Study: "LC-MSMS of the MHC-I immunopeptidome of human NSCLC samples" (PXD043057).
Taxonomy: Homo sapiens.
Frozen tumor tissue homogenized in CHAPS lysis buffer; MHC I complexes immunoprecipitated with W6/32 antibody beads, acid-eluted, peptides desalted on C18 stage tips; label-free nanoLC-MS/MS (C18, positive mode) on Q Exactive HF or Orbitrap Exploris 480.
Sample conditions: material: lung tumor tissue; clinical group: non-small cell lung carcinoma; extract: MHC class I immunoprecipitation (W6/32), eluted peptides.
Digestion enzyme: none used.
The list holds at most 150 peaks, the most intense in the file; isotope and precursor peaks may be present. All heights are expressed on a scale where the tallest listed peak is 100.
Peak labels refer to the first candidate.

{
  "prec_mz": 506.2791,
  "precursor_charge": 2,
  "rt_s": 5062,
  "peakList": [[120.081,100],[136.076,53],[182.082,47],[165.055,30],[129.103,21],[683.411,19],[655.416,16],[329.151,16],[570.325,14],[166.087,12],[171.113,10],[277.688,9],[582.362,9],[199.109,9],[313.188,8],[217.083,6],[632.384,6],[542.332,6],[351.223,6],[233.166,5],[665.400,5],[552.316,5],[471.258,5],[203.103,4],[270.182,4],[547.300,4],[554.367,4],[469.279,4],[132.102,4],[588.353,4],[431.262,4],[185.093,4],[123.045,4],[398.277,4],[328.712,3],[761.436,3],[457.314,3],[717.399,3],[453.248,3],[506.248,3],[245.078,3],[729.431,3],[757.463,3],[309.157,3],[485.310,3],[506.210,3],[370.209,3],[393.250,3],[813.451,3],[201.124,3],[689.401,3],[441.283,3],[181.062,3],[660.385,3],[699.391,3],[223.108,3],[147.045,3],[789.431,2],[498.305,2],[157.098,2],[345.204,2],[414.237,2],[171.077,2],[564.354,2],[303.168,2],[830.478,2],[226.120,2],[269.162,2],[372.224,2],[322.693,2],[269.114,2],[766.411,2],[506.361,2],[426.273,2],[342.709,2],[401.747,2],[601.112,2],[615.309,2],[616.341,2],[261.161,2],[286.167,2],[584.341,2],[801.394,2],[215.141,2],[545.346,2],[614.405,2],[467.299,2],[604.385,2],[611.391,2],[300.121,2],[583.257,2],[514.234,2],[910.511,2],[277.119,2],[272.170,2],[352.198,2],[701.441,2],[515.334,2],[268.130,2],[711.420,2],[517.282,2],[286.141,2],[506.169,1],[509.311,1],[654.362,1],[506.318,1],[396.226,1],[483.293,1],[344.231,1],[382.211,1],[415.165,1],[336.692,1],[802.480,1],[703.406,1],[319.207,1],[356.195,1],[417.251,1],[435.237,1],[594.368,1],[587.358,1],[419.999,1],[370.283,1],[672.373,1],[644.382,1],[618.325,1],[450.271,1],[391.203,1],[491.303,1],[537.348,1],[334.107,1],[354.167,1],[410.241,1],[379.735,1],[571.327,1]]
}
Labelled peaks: y(1) +Y at 182.082 | y(2) +F at 329.151 | y(7) at 813.451 | y(8) +P at 910.511 | b(2) +TP at 199.109 | b(3) +S at 286.141 | b(4) +K at 414.237 | b(5) +G at 471.258 | b(6) +V at 570.325 | b(7) +L at 683.411 | b(8) +F at 830.478 | b(3)-H2O at 268.130 | b(4)-H2O at 396.226 | b(5)-H2O at 453.248 | b(6)-H2O at 552.316 | b(7)-H2O at 665.400 | a(2) at 171.113 | a(6) at 542.332 | a(7) at 655.416 | a(8) at 802.480 | internal GV-CO at 129.103 | internal GV at 157.098 | internal PS at 185.093 | internal LF-CO at 233.166 | internal LF at 261.161 | internal GVL at 270.182 | internal PSK at 313.188 | internal PSKG at 370.209 | internal SKGV at 372.224 | internal KGVL at 398.277 | internal GVLF at 417.251 | internal PSKGV at 469.279 | internal PSKGVL at 582.362 | imm F at 120.081 | imm Y at 136.076 | b(6)+i at 571.327
Proposed peptides:
1) TPSKGVLFY - secure
Theoretical neutral mass: 1010.5437 Da; Precursor mass error: -0.0 ppm; Matched intensity: 60%; Bond coverage: 8 of 8; From protein: Transitional endoplasmic reticulum ATPase (VCP, P55072); Position in protein: 509-517; Species: Homo sapiens; Neutral mass: 1010.544 Da